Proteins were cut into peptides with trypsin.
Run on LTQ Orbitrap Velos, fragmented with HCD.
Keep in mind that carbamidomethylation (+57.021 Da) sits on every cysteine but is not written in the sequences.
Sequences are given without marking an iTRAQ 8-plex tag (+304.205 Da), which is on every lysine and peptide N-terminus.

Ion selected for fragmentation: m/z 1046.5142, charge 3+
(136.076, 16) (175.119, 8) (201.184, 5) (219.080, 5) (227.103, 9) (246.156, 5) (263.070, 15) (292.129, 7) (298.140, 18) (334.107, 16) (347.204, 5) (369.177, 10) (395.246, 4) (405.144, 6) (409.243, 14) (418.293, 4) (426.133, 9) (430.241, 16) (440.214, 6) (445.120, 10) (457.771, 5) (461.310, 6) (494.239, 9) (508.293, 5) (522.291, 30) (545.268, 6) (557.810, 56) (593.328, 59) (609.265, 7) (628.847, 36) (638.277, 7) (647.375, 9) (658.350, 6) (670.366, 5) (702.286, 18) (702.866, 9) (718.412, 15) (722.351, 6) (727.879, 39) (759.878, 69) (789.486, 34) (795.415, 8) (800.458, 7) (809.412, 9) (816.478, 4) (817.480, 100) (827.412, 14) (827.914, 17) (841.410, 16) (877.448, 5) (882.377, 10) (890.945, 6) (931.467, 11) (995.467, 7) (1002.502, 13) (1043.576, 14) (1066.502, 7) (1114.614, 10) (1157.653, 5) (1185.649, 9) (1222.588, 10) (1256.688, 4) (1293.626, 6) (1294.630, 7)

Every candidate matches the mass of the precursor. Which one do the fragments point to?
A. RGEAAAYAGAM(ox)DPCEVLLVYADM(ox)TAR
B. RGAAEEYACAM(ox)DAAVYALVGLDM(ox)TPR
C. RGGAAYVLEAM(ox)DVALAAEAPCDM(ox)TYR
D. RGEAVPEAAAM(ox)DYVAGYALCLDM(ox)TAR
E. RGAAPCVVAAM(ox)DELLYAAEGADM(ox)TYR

Option D.

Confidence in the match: strong, 90%
Peak identities: b5 = 817.480, b12^2 = 759.878, b9^2 = 593.328, b8^2 = 557.810, b10^2 = 628.847, a5 = 789.486, b7^2 = 522.291, internal-PEA = 298.140, Y immonium = 136.076, b13^2 = 841.410, y4-CH4SO = 430.241, internal-AM(ox)D = 334.107, b4 = 718.412, internal-M(ox)D = 263.070, b7 = 1043.576, b5^2 = 409.243, y9-CH4SO = 1002.502, y8-CH4SO = 931.467, y7 = 882.377, y11-CH4SO = 1222.588, b8 = 1114.614, internal-PEAA = 369.177, y4 = 494.239, internal-M(ox)DY = 426.133, b3 = 647.375, b9 = 1185.649, internal-PE = 227.103, y1 = 175.119, y9 = 1066.502, y5 = 609.265, b5-NH3 = 800.458, y8 = 995.467, y12-CH4SO 13C = 1294.630, internal-AGY = 292.129, y12-CH4SO = 1293.626, y6 = 722.351, y5-CH4SO = 545.268, b14^2 = 890.945, internal-AAM(ox)D = 405.144, b1 = 461.310, y6-CH4SO = 658.350, internal-PEAAA = 440.214, a9 = 1157.653, y2 = 246.156, internal-AM(ox) = 219.080, b6^2 = 457.771, y3 = 347.204, b10 = 1256.688